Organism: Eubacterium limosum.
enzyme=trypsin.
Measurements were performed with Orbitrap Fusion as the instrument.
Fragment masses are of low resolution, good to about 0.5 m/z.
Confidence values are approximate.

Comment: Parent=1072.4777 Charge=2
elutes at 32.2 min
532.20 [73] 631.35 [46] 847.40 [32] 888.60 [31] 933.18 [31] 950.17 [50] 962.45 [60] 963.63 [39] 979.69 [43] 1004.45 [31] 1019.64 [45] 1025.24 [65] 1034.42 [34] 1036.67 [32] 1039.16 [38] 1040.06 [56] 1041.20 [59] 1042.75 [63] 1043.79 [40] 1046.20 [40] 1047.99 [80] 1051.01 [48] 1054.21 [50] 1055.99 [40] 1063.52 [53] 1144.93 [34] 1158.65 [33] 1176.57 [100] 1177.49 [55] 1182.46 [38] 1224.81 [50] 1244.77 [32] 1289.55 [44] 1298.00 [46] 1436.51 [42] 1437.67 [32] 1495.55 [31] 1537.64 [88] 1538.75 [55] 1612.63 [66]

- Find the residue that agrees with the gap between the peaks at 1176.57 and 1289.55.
  With a residue mass of 113.08, leucine or isoleucine (L/I) matches the gap of 112.98.

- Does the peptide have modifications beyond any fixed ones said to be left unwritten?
  Yes, oxidation on M7.

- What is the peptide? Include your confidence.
  GEWAYTM[Oxidation]IDVDSEVGDNVK - almost certain

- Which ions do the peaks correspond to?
  y5: 532.20
y6: 631.35
y8: 847.40
y9: 962.45
y11: 1176.57
y12: 1289.55
y13: 1436.51
y14: 1537.64
y17 2+: 979.69
b10: 1182.46
b14: 1612.63
parent-H2O 2+: 1063.52
y9 13C: 963.63
y11 13C: 1177.49
y13 13C: 1437.67
y14 13C: 1538.75

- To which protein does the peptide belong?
  D-3-phosphoglycerate dehydrogenase (B2M23_00270, A0AAC9W1P4), residues 355 to 373 (shared; other genes: 1).

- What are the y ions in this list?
  y5, y6, y8, y9, y11, y12, y13, y14 and y17.

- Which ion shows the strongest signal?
  m/z 1176.57 corresponds to y11, i.e. the last 11 residues (DVDSEVGDNVK), charge 1+.

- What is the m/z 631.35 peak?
  mz=631.35; ion=y6; description=the last 6 residues (VGDNVK), charge 1+